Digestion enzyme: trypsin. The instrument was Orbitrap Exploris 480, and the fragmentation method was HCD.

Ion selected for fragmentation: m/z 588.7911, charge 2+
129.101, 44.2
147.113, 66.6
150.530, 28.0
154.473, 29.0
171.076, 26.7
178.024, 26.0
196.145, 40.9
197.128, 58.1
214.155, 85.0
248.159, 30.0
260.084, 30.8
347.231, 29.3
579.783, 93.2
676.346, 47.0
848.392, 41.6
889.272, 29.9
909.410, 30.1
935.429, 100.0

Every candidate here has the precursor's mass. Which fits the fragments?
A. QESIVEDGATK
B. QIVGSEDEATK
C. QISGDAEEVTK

Answer: C (QISGDAEEVTK).

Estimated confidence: 0.99
Identified fragments: y9 = 935.429; p-18(2+) = 579.783; a2 = 214.155; y1 = 147.113; y6 = 676.346; y1-18 = 129.101; y8 = 848.392; int. SGD = 260.084; y2 = 248.159; y3 = 347.231